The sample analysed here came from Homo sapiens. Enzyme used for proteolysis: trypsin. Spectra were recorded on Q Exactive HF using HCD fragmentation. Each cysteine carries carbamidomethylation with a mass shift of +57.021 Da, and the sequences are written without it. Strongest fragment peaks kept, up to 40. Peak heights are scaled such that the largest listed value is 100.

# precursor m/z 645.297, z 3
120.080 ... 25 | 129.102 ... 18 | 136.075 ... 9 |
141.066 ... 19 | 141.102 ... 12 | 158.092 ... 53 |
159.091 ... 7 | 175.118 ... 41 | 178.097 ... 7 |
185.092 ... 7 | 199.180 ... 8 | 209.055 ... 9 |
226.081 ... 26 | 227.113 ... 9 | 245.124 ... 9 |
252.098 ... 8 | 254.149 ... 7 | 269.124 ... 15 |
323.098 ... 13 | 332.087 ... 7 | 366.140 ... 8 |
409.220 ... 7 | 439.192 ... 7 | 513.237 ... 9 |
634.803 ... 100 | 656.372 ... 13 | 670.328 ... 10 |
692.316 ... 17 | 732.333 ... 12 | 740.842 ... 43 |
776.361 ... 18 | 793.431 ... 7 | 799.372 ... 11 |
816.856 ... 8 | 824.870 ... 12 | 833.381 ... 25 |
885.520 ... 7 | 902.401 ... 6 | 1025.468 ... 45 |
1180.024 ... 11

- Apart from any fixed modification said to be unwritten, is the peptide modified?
  Yes, the following: an acetaldehyde adduct on the N-terminus.

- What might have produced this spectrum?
  [+26.0157]-NQNAPDSRPEENFFSR
Certainty: 85%
Also possible: none in contention

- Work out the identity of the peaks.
  120.080 (immonium F), 141.066 (b1), 158.092 (y1-17), 175.118 (y1), 245.124 (y2-17), 252.098 (b2-17), 269.124 (b2), 366.140 (b3-17), 409.220 (y3), 513.237 (y8^2), 634.803 (y10^2), 670.328 (y5), 692.316 (y11^2), 732.333 (y12-17^2), 740.842 (y12^2), 776.361 (y13^2), 799.372 (y6), 824.870 (y14-17^2), 833.381 (y14^2), 1025.468 (y8)

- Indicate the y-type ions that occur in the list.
  y1, y3, y5, y6, y8, y10, y11, y12, y13 and y14.

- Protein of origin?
  Regulator of nonsense transcripts 2 (UPF2, Q9HAU5), residues 148 to 163.

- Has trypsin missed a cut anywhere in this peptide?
  Zero missed sites.

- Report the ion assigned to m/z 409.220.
  The annotation at m/z 409.220 is y3, which stands for the last 3 residues (FSR), charge 1+.